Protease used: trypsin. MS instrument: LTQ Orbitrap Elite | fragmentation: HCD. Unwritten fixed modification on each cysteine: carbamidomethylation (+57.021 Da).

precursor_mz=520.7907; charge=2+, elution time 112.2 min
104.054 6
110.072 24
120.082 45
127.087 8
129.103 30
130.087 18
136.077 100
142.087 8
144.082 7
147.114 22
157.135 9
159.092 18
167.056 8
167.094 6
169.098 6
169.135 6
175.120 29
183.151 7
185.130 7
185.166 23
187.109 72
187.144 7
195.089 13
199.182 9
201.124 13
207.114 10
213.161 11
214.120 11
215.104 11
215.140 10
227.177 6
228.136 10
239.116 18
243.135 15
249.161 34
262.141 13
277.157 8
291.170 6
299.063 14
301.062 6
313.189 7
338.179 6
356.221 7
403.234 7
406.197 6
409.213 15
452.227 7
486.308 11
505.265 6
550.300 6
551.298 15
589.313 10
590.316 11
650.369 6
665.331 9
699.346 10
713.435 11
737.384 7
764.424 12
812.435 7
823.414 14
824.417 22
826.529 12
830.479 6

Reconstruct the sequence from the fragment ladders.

The precursor's neutral mass is 1039.567 Da, given m/z 520.7907 and charge 2+.

In the y series, reading runs from the C-terminus and begins at water plus a proton (19.018):
y1 147.114: +128.096 = K
y2 262.141: +115.027 = D
y3 409.213: +147.072 = F
y(n) 764.424: +355.211 = a gap (residues unknown)
Remaining mass between the last y ion and MH+: 276.15 = a gap that may be L/I + Y (this step gives no order)

Here is the b series, read from the N-terminus and starting from a proton (1.007):
b2 277.157: +276.150 = a gap that may be L/I + Y (this step gives no order)
b3 406.197: +129.040 = E

Given the precursor mass, the b ion at 406.197 and the y ion at 409.213 break bonds that are 226.17 apart: possibly L/I + L/I

Putting the steps together: <gap 276.150>E<gap 226.17>FDK. This is not a full sequence.

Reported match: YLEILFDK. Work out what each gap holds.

276.150 = YL (calculated 276.147)
226.17 = IL (calculated 226.168)
The peptide's calculated mass is 1039.559 Da.

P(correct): 99%
Ion assignments:
mz,ion
147.11,y1+ +K
262.14,y2+ +D
409.21,y3+ +F
764.42,y6+ +EIL
277.16,b2+ +YL
406.20,b3+ +E
129.10,y1-H2O+
130.09,y1-NH3+
505.27,y4-NH3+
249.16,a2+
356.22,LEI internal
120.08,imm F
136.08,imm Y